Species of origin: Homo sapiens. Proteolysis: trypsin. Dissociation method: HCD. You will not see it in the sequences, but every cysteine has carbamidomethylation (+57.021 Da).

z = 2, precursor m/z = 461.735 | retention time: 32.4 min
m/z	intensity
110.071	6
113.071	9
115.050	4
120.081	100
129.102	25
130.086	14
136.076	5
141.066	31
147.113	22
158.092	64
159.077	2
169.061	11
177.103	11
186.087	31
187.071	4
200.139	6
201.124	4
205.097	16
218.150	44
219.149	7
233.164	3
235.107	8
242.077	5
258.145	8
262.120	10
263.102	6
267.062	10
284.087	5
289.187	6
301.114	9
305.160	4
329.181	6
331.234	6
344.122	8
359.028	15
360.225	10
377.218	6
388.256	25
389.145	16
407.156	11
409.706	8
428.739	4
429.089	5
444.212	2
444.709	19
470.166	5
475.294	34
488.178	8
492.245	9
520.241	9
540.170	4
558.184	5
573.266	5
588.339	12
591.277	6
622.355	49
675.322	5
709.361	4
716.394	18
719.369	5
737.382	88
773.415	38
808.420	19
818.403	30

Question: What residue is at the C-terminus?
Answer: Lysine [K].

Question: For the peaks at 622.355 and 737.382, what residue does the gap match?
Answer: For a gap of 115.027, the match is aspartate (D), with residue mass 115.027.

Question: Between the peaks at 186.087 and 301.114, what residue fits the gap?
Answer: The gap comes to 115.027. The residue that fits is aspartate (D), residue mass 115.027.

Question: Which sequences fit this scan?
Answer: NADFSGIAK - 0.99

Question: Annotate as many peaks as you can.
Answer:
* 120.081 = imm(F)
* 129.102 = y1-H2O
* 130.086 = y1-NH3
* 147.113 = y1
* 158.092 = a2
* 159.077 = internal-AD-CO
* 169.061 = b2-NH3
* 186.087 = b2
* 187.071 = internal-AD
* 200.139 = y2-H2O
* 201.124 = y2-NH3
* 218.150 = y2
* 235.107 = internal-FS
* 258.145 = internal-SGI
* 263.102 = internal-DF
* 284.087 = b3-NH3
* 301.114 = b3
* 329.181 = internal-SGIA
* 331.234 = y3
* 388.256 = y4
* 407.156 = internal-DFSG
* 622.355 = y6
* 719.369 = y7-H2O
* 737.382 = y7
* 808.420 = y8

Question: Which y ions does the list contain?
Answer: y1, y2, y3, y4, y6, y7 and y8.

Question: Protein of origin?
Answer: Serpin A9 (SERPINA9, Q86WD7), residues 334 to 342.

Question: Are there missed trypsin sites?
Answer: No missed cleavages.

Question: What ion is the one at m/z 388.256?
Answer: For m/z 388.256, the assignment is y4: the last 4 residues (GIAK), charge 1+.